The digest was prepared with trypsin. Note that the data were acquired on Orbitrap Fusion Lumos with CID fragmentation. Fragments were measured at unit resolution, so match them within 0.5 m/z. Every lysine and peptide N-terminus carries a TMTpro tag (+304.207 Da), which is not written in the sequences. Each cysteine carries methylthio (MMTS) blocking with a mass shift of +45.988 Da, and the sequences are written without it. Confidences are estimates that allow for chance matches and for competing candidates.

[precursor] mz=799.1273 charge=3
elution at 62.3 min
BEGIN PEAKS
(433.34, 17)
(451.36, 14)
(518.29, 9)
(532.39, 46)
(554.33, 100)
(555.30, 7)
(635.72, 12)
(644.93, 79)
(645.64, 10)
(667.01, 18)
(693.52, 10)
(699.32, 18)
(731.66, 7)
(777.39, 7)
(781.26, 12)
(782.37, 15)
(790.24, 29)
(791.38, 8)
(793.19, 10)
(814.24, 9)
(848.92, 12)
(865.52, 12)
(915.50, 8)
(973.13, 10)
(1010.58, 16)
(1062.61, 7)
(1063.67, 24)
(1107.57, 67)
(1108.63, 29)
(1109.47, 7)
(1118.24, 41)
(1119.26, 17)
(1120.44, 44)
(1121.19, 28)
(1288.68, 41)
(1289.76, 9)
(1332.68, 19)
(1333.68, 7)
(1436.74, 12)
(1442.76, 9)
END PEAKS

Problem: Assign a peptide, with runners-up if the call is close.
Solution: KQPTPQPPVDCVK
Probability: 99%

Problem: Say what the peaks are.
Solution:
| m/z | ion |
|---|---|
| 433.34 | y1-H2O or b2^2+ |
| 451.36 | y1 |
| 532.39 | y2-H2O or b4^2+ |
| 554.33 | y7^2+ |
| 644.93 | b6^2+ |
| 667.01 | y9^2+ |
| 693.52 | b7^2+ |
| 699.32 | y3 |
| 782.37 | b9-H2O^2+ |
| 793.19 | parent-H2O^3+ |
| 848.92 | b10^2+ |
| 865.52 | b2 |
| 973.13 | b12^2+ |
| 1010.58 | y6 |
| 1063.67 | b4 |
| 1107.57 | y7 |
| 1108.63 | y7 M+1 |
| 1288.68 | b6 |
| 1289.76 | b6 M+1 |
| 1332.68 | y9 |
| 1333.68 | y9 M+1 |

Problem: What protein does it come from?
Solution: Loricrin (LORICRIN, P23490), residues 6 to 18.

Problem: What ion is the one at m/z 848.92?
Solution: The m/z 848.92 peak is b10^2+, meaning the first 10 residues (KQPTPQPPVD), charge 2+.